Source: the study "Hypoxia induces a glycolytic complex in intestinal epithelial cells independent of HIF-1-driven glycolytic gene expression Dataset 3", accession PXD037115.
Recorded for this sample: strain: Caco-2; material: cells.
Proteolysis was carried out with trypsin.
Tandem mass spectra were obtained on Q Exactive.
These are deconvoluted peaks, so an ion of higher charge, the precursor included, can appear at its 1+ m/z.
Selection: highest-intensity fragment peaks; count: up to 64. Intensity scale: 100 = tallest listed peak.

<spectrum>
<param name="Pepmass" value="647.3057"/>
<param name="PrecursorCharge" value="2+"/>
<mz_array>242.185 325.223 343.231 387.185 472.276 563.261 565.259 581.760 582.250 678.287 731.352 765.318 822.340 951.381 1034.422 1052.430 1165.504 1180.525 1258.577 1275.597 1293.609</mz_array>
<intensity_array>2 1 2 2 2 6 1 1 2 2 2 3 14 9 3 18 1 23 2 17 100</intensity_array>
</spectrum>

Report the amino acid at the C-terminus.
Arginine, symbol R.

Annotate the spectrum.
ion	m/z
y4	563.261
y5 +D	678.287
y6 +S	765.318
y7 +G	822.340
y8 +E	951.381
y9 +T	1052.430
y10 +K	1180.525
b2 +LK	242.185
b3 +T	343.231
b4 +E	472.276
b7 +GSD	731.352
y9-H2O	1034.422
y10-H2O²⁺	581.760
y10-NH3²⁺	582.250
b3-H2O	325.223
precursor	1293.609

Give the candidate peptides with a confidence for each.
LKTEGSDLC(cam)DR
Certainty: 99%

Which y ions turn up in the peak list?
y4, y5, y6, y7, y8, y9 and y10.